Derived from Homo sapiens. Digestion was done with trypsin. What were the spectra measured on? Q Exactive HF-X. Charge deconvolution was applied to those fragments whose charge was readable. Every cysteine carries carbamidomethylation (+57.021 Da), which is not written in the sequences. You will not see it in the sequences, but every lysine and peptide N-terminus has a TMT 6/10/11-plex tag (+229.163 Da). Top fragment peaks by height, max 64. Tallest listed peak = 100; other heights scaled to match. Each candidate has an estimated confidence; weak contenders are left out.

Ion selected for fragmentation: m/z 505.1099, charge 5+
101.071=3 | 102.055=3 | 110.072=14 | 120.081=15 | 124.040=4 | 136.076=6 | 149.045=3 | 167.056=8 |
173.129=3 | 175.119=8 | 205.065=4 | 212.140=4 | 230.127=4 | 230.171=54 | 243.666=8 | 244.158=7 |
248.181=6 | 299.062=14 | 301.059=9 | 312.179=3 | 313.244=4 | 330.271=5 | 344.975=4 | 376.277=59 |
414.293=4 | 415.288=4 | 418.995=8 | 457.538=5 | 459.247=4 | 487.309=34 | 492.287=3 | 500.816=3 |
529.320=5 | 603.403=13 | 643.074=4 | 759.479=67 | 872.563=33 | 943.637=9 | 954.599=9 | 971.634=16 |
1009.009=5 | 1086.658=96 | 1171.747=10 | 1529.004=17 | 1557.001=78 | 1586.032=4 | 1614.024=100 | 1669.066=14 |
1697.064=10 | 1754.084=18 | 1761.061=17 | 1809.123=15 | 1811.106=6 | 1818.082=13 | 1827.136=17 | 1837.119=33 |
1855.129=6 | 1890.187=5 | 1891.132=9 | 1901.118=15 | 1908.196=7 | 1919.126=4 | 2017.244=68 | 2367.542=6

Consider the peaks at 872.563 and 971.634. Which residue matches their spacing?
The spacing comes out at 99.071. That corresponds to valine (V), residue mass 99.068.

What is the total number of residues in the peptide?
15 residues long.

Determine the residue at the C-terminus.
Lysine, K.

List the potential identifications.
{"KGDIVDIKGM(ox)GTVQK": "99%"}

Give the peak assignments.
y1 (376.277); y3 (603.403); b3 (759.479); b4 (872.563); b5 (971.634); b6 (1086.658); b8 (1557.001); b9 (1614.024); b10 (1761.061); b11 (1818.082); b12 (1919.126); y2-NH3 (487.309); y2-NH3^2 (244.158); b5-NH3 (954.599); b10-CH4SO (1697.064); b11-CH4SO (1754.084); b12-CH4SO (1855.129); b12-H2O (1901.118); a5 (943.637); a8 (1529.004); a9 (1586.032); a12 (1891.132); internal-GM(ox) (205.065); internal-KG (415.288); imm Q (101.071); cleaved tag (230.171)

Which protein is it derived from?
Large ribosomal subunit protein eL21 (RPL21, P46778), residues 36 to 50.

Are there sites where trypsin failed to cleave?
The sequence shows 2: after K1 and K8.

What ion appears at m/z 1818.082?
Identity of m/z 1818.082: b11 - the first 11 residues (KGDIVDIKGMG), charge 1+.